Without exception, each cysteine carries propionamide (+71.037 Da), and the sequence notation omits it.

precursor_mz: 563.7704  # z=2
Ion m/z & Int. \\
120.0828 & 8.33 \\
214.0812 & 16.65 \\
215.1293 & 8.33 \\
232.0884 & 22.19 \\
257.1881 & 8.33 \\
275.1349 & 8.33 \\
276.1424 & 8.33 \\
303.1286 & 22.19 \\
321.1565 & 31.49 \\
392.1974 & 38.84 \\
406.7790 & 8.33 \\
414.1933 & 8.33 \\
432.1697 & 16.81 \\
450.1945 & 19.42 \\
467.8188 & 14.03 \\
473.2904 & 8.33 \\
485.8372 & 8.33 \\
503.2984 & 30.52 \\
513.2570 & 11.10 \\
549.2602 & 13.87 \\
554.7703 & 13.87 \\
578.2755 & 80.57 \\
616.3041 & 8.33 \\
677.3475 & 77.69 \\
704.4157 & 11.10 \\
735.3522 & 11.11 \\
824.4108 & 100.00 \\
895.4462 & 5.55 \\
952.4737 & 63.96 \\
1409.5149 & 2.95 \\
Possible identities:
1. SSGAFVWACK [99%]
PTMs: only the fixed ones; Elemental formula: C51H75N13O14S; Monoisotopic mass: 1125.5277 Da; Cleavages seen: 7 of 9; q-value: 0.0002; Taxon: Dicentrarchus labrax; Measured neutral mass: 1125.526 Da; Order not shown by the fragments: C9-K10
Peak assignments: 120.0828 (immonium F), 214.0812 (b3-H2O), 232.0884 (b3), 275.1349 (a4), 303.1286 (b4), 321.1565 (y2), 392.1974 (y3), 432.1697 (WAC internal), 450.1945 (b5), 549.2602 (b6), 554.7703 (precursor-H2O²⁺), 578.2755 (y4), 677.3475 (y5), 735.3522 (b7), 824.4108 (y6), 895.4462 (y7), 952.4737 (y8)

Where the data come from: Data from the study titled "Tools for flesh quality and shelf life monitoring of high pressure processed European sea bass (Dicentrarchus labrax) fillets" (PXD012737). Species of origin: Dicentrarchus labrax. Sample conditions: run type: pooled QC. The digesting enzyme was trypsin. What were the spectra measured on? TripleTOF 5600.